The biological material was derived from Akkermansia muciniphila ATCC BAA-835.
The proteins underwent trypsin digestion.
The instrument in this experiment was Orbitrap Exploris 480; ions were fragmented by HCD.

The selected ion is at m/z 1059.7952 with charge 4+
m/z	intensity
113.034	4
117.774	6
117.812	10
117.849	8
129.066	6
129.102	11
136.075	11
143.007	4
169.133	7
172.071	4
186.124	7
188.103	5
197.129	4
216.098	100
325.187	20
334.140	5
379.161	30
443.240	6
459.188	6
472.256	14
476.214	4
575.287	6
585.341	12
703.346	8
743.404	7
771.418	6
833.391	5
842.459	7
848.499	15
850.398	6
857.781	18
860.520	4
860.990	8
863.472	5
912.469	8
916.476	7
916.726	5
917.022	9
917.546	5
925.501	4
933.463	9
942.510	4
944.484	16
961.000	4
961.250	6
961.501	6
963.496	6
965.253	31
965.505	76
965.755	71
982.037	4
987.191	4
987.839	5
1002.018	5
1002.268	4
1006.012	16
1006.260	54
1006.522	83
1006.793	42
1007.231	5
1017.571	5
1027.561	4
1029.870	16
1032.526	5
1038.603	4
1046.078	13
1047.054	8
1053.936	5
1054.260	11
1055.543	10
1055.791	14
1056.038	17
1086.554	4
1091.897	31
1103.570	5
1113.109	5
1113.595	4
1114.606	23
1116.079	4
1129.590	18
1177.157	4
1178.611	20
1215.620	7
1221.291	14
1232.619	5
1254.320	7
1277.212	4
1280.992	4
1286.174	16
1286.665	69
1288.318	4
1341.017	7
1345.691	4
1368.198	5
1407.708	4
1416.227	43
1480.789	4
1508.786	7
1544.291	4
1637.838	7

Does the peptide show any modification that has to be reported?
No, none to report.

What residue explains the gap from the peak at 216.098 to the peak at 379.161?
The match is tyrosine (Y): gap 163.063, residue mass 163.063.

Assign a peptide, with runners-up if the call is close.
TNYPVQFIWAGKPYPMDHGAIEIFNRLNDLTAKYPR
ID confidence: 0.99

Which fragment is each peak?
ion	m/z
immonium Y	136.075
int PV-CO	169.133
int GK	186.124
a2+	188.103
int PV	197.129
b2+	216.098
int PVQ	325.187
b3+	379.161
int WAGK	443.240
b4-NH3+	459.188
int PVQF	472.256
b4+	476.214
b5+	575.287
int PVQFI	585.341
b6+	703.346
y19+++	743.404
int PVQFIW	771.418
b7-NH3+	833.391
y7+	848.499
b7+	850.398
y22+++	857.781
y14++	860.990
y15-H2O++	916.476
y15++	925.501
y24+++	944.484
b8+	963.496
y33++++	965.253
y33++++ isotope	965.505
y33++++ 2nd isotope	965.755
y16++	982.037
y25+++	987.191
y17++	1017.571
y27+++	1029.870
y18++	1046.078
precursor-NH3++++	1055.543
precursor-NH3++++ isotope	1055.791
precursor-NH3++++ 2nd isotope	1056.038
b28+++	1091.897
y19++	1114.606
y29+++	1129.590
y30+++	1178.611
y31+++	1221.291
y32+++	1254.320
y22++	1286.174
y33+++	1286.665
y34+++	1341.017
y24-NH3++	1407.708
y24++	1416.227
y26++	1508.786
y27++	1544.291
Probably mixed in: AGLGLVDAKKLVEGTPAVILEAVSKDEANAAK [z=3] - b2+ 129.066, y9+ 933.463, y11+ 1103.570, y12+ 1232.619, y13+ 1345.691